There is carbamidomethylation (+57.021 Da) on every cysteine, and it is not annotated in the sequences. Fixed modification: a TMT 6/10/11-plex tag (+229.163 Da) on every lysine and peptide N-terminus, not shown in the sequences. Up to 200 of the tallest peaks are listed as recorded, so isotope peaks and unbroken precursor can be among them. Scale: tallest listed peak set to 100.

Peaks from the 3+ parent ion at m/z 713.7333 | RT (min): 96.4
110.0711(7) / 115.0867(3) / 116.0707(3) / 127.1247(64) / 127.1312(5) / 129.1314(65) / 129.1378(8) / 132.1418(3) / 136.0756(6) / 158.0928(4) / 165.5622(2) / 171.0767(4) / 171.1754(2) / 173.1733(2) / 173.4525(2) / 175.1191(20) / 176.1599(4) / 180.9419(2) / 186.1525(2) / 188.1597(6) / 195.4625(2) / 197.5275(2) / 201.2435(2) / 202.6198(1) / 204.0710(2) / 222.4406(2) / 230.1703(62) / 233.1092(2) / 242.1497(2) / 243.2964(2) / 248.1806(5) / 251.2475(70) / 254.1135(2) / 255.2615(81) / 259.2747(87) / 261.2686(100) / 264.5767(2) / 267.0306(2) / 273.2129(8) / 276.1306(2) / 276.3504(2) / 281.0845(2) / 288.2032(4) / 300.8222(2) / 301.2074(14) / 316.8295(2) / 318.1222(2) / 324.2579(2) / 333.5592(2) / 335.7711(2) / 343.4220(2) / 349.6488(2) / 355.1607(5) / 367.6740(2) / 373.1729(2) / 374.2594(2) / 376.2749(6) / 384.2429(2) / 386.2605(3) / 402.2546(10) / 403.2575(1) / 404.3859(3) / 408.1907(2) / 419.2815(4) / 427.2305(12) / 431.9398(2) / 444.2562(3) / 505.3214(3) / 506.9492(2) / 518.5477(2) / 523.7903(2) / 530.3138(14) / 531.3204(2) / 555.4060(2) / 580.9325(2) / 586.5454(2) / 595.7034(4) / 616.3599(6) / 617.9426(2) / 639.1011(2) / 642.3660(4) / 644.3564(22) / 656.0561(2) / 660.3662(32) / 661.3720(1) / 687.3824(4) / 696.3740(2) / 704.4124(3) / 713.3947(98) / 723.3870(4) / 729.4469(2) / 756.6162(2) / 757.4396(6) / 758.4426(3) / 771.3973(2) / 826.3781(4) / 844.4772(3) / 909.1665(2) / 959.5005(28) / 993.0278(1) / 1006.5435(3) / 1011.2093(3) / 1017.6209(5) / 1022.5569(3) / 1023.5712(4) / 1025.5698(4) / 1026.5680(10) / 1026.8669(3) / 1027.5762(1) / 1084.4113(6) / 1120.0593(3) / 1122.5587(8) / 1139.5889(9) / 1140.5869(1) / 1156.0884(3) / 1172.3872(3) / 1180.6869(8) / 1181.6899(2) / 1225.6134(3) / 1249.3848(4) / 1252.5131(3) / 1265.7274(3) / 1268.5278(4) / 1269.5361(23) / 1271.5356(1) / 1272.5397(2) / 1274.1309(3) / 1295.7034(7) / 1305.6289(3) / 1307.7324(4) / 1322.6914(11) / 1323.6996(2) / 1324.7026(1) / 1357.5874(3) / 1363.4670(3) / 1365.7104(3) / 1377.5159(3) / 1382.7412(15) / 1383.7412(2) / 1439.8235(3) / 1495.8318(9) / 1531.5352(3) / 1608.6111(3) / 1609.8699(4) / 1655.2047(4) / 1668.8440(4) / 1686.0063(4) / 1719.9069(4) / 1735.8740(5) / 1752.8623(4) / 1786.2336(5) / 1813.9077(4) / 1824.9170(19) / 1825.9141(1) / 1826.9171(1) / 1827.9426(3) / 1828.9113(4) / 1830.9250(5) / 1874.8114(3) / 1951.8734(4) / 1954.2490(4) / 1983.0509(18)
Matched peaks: 127.12: reporter ion; 127.13: reporter ion; 129.13: reporter ion; 129.14: reporter ion; 136.08: Y immonium; 158.09: y1-NH3; 175.12: y1; 230.17: intact tag; 273.21: a1; 288.20: y2; 301.21: b1; 373.17: PSST internal; 374.26: a2; 384.24: b2-H2O; 402.25: b2; 403.26: b2+i; 530.31: b3; 531.32: b3+i; 616.36: a4; 644.36: b4; 660.37: y6; 661.37: y6+i; 723.39: SDYK internal; 729.45: a5; 757.44: b5; 758.44: b5+i; 844.48: b6; 959.50: b7; 1017.62: y7; 1122.56: b8; 1180.69: y8; 1181.69: y8+i; 1295.70: y9; 1365.71: y10-NH3; 1382.74: y10; 1383.74: y10+i; 1495.83: y11; 1609.87: y12; 1719.91: y13-H2O
Match: ATQNLSDYKPSSTLR
Estimated confidence: almost certain
PTMs: only the fixed ones
Elemental formula: C87[13C]8H157N23[15N]2O30
Theoretical neutral mass: 2138.1737 Da
Mass error: +2.0 ppm
Backbone bonds with an ion: 11 of 14
Neutral mass: 2138.178 Da
Stretches of unproven order: P10-T13

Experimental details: Organism(s): Mytilus galloprovincialis. Sample details: run type: fraction series; material: gills; mixed conditions: control, solvent control (acetone) and TDCPP 10 µg/L at 7 and 28 days; extract: high pH reversed-phase peptide fraction; fraction: fraction 6. Proteolysis: trypsin. These spectra were measured on LTQ Orbitrap Elite.